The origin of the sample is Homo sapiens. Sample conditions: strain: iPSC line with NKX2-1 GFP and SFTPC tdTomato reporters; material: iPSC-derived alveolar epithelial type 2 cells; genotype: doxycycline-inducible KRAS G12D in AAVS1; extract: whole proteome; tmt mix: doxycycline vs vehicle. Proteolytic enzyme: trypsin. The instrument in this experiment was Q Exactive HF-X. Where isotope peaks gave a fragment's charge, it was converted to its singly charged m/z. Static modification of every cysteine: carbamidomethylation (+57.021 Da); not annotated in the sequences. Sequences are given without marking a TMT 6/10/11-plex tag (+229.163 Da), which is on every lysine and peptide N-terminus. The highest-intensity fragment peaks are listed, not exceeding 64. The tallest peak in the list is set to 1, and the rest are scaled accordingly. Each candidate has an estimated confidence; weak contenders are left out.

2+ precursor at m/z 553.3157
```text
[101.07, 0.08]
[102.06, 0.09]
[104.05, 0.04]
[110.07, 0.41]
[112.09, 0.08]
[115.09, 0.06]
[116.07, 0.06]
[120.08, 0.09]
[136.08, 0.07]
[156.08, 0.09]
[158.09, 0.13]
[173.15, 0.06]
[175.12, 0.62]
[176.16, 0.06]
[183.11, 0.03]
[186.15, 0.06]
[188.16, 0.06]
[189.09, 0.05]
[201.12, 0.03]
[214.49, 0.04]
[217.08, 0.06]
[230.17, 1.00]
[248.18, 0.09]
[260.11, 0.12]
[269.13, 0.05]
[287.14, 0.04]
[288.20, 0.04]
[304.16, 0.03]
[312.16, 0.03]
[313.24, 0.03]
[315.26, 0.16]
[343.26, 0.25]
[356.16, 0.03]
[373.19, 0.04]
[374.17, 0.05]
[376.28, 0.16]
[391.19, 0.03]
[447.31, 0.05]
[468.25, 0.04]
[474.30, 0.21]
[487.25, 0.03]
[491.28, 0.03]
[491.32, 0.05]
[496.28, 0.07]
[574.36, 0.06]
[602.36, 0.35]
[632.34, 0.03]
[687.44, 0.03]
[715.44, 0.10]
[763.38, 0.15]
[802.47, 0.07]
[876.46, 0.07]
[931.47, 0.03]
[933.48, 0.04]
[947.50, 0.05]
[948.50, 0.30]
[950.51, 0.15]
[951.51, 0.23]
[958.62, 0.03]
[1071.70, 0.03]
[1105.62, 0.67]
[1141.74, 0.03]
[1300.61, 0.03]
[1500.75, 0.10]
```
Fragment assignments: 175.12: y1, 304.16: y2, 391.19: y3, 632.34: y5, 763.38: y6, 343.26: b1, 474.30: b2, 602.36: b3, 715.44: b4, 802.47: b5, 158.09: y1-17, 287.14: y2-17, 374.17: y3-17, 487.25: y4-17, 373.19: y6-18(2+), 315.26: a1, 574.36: a3, 687.44: a4, 1105.62: parent, 101.07: imm. Q, 102.06: imm. E, 104.05: imm. M, 112.09: imm. R-17, 230.17: intact tag
Candidate: IMQLSER (prob. 0.98)
Mods: only the fixed ones
Chemical formula: C44[13C]4H85N12[15N]O14S
Calculated mass: 1104.6164 Da
Mass error: +0.4 ppm
Share of listed intensity explained: 58%
Backbone bonds with an ion: 6 of 6
Taxon: Homo sapiens
Observed mass: 1104.617 Da